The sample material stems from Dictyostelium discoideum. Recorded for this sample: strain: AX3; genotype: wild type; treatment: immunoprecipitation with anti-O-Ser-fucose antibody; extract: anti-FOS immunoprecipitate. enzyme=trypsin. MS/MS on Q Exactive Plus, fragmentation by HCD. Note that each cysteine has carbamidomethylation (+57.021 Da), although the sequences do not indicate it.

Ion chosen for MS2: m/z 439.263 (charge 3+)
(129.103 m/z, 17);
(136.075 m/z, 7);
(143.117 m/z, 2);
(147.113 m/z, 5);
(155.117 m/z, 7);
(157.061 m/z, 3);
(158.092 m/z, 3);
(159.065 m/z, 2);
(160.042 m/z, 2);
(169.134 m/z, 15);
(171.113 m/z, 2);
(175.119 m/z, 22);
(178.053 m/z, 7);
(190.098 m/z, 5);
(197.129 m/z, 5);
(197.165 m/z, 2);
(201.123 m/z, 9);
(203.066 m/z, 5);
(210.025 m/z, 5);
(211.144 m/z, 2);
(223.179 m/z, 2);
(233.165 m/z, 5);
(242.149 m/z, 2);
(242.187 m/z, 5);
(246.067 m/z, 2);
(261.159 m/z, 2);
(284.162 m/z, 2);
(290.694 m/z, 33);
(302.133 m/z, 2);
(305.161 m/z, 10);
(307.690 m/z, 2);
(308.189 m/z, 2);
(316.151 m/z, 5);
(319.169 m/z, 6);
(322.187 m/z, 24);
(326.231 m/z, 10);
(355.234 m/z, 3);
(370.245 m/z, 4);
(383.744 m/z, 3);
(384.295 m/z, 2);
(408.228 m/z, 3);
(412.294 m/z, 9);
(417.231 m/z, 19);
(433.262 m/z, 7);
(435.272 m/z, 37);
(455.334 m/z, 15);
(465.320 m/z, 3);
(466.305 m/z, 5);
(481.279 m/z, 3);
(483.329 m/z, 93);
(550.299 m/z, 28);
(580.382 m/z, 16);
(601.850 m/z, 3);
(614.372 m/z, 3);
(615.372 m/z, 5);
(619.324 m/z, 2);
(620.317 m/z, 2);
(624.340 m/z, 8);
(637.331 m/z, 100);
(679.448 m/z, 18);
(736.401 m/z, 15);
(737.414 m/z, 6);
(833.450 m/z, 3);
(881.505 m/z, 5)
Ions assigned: 175.119 y1 +R | 322.187 y2 +F | 435.272 y3 +I | 550.299 y4 +D | 637.331 y5 +S | 319.169 y5 2+ | 736.401 y6 +V | 833.450 y7 +P | 417.231 y7 2+ | 242.187 b2 +KL | 412.294 b4 +GL | 483.329 b5 +A | 580.382 b6 +P | 290.694 b6 2+ | 679.448 b7 +V | 383.744 b8 2+ +S | 881.505 b9 +D | 158.092 y1-NH3 | 305.161 y2-NH3 | 619.324 y5-H2O | 408.228 y7-H2O 2+ | 465.320 b5-H2O | 466.305 b5-NH3 | 233.165 b5-H2O 2+ | 384.295 a4 | 455.334 a5 | 433.262 p-H2O 3+ | 143.117 internal LG-CO | 169.134 internal PV-CO | 171.113 internal LG | 197.129 internal PV | 203.066 internal SD | 242.149 internal GLA | 261.159 internal IF | 284.162 internal PVS | 302.133 internal VSD | 316.151 internal SDI | 355.234 internal LGLA
Top candidate: KLGLAPVSDIFR
Conf.: 99%
Formula: C61H102N16O16
Intensity explained: 81%
Bonds covered: 9 of 11
Protein match: Nascent polypeptide-associated complex subunit alpha (nacA, Q54U07)
Organism: Dictyostelium discoideum
Neutral mass: 1314.767 Da